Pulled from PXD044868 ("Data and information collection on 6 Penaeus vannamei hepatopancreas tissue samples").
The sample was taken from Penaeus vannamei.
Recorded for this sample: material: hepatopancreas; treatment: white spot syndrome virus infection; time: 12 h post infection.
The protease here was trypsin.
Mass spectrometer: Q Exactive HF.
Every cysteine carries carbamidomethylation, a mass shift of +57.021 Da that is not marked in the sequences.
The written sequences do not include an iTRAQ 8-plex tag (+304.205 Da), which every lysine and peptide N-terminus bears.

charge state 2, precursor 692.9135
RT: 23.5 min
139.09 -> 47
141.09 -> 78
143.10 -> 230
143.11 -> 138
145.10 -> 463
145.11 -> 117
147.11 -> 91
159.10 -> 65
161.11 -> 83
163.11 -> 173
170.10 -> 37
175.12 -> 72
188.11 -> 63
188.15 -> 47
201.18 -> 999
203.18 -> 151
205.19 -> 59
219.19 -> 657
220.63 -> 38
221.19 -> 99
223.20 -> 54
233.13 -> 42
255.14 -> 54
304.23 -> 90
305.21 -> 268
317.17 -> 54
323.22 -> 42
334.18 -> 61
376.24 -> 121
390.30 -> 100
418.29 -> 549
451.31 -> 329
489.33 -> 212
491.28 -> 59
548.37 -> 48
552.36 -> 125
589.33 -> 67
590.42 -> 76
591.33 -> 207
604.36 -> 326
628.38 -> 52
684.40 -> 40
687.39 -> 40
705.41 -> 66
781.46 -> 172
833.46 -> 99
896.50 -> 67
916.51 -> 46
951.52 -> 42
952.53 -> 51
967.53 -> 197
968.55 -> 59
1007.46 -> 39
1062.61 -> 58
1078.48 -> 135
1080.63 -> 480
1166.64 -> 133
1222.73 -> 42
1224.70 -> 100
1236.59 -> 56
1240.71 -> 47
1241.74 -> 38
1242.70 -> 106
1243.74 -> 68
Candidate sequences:
- LADTQTK | 99%
PTMs: only the fixed ones
Chemical formula: C46[13C]14H105N15[15N]2O19
Theoretical neutral mass: 1383.8183 Da
Explained intensity: 26%
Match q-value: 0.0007
Source protein: Persulfide dioxygenase ETHE1, mitochondrial (C7M84_005823, A0A3R7QRL1)
Residues: 65-71
Measured neutral mass: 1383.812 Da
Termini: one end was not made by the enzyme
Order not shown by the fragments: none
Assignments:
  451.31 y1
  552.36 y2
  781.46 y4
  896.50 y5
  967.53 y6
  418.29 b1
  489.33 b2
  604.36 b3
  705.41 b4
  833.46 b5
  687.39 b4-H2O
  390.30 a1
  684.40 precursor-NH3++